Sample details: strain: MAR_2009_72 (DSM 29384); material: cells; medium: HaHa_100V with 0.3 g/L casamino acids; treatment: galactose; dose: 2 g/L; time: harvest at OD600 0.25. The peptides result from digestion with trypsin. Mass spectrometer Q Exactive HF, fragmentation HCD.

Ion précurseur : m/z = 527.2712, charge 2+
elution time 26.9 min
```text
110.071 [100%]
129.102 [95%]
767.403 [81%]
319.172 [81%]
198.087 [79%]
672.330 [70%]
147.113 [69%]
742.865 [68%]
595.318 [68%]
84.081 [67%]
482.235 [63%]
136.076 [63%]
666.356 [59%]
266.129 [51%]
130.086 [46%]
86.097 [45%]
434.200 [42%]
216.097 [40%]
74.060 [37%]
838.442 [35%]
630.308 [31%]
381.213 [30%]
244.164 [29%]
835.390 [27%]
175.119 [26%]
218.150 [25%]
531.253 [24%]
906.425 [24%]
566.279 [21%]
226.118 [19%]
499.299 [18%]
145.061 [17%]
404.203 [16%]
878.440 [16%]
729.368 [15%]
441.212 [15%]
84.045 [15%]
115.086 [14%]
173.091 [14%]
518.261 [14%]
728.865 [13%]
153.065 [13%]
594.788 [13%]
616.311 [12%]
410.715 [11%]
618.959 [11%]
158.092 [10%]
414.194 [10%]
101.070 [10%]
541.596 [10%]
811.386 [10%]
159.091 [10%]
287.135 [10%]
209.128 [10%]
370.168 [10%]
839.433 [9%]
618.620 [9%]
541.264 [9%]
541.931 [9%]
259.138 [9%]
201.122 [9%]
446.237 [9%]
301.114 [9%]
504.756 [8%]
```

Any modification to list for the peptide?
Modifications to report: none.

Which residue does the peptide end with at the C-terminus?
Arginine (R)

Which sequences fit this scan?
GSAATALYGSR (0.99)

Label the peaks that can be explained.
mz,ion
74.06,T immonium
86.10,L/I immonium
136.08,Y immonium
145.06,b2
158.09,y1-NH3
175.12,y1
198.09,b3-H2O
216.10,b3
259.14,a4
287.14,b4
319.17,y3
370.17,b5-H2O
410.72,y8-H2O(2+)
441.21,b6-H2O
446.24,y9-H2O(2+)
482.24,y4
518.26,precursor-H2O(2+)
595.32,y5
666.36,y6
767.40,y7
838.44,y8

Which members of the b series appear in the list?
b2, b3 and b4.